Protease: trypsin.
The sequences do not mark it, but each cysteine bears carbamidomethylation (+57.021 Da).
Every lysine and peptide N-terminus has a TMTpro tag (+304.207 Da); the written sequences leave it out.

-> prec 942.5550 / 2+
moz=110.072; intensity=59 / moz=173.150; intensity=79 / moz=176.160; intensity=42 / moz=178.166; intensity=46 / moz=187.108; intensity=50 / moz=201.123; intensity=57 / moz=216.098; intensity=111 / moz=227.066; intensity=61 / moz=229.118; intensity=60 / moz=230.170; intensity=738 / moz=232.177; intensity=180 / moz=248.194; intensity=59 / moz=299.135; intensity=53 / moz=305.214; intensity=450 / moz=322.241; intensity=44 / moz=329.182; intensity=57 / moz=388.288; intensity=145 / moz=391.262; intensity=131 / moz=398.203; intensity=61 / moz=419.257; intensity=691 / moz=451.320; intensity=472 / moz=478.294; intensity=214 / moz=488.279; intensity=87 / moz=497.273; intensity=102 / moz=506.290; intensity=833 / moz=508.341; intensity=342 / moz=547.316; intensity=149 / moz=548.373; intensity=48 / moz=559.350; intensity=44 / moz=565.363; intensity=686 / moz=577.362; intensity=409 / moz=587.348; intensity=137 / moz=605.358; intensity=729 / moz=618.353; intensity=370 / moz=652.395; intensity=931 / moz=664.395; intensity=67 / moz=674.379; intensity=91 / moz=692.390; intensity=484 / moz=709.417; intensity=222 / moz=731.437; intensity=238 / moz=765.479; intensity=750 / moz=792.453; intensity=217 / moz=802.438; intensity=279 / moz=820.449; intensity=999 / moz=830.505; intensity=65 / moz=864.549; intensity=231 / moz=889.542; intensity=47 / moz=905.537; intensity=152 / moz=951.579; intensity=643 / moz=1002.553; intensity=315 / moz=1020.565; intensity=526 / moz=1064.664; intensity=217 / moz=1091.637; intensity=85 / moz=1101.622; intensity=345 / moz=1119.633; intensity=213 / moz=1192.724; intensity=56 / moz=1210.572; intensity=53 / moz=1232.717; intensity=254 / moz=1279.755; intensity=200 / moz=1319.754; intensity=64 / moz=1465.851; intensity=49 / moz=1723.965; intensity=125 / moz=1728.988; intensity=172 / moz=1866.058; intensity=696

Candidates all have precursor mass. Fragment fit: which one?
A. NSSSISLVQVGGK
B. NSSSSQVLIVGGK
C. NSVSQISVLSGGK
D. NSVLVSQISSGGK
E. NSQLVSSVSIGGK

Answer: C
Matched b and y ion counts: 7 for A, 7 for B, 20 for C, 11 for D and 12 for E.

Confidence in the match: 99%
Peak labels: 187.108 internal SV, 201.123 internal IS, 216.098 internal SQ, 305.214 whole tag, 329.182 internal SQI, 391.262 a1, 419.257 b1, 451.320 y1, 478.294 a2, 488.279 b2-H2O, 506.290 b2, 508.341 y2, 565.363 y3, 577.362 a3, 587.348 b3-H2O, 605.358 b3, 652.395 y4, 664.395 a4, 674.379 b4-H2O, 692.390 b4, 765.479 y5, 792.453 a5, 802.438 b5-H2O, 820.449 b5, 864.549 y6, 951.579 y7, 1002.553 b7-H2O, 1020.565 b7, 1064.664 y8, 1091.637 a8, 1101.622 b8-H2O, 1119.633 b8, 1192.724 y9, 1232.717 b9, 1279.755 y10, 1319.754 b10, 1465.851 y12